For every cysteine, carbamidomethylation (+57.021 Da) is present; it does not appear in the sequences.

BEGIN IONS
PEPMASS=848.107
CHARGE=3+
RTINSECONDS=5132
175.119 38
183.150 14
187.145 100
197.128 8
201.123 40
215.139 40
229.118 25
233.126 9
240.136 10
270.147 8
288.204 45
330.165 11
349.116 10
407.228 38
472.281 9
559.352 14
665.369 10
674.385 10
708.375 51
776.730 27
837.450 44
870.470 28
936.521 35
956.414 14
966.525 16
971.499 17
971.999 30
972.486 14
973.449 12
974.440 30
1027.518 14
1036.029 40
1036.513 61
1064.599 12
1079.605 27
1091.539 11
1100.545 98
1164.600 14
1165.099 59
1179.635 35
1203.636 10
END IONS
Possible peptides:
  TLKEESDIFREDISTLFTELR [99%]
Mods: none | Explained intensity: 56% | From protein: Fibrinogen C-terminal domain-containing protein (DPMN_145470, A0A9D4F8G9) | Protein positions: 43-63 | Protein's organism: Dreissena polymorpha | Measured neutral mass: 2541.299 Da | Residues whose order the peaks leave open: T1-L2, S6-D7, I8-D12, S14-L16, F17-E19
Matched peaks:
- 175.119: y1+
- 187.145: a2+
- 197.128: b2-H2O+
- 201.123: internal-IS
- 215.139: b2+
- 229.118: internal-DI
- 288.204: y2+
- 472.281: b4+
- 665.369: y5+
- 776.730: y19+++
- 870.470: y14++
- 966.525: y8+
- 971.499: y16++
- 971.999: y16++ isotope
- 1027.518: y17-NH3++
- 1036.029: y17++
- 1079.605: y9+
- 1091.539: y18-H2O++
- 1100.545: y18++
- 1164.600: y19++

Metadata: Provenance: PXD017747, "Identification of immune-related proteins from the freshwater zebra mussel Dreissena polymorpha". The sample originates from Dreissena polymorpha. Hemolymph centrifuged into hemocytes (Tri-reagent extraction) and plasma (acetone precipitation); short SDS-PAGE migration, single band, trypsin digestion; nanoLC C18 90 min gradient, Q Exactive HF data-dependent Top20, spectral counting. The digest was prepared with trypsin. The peptides were measured on Q Exactive HF.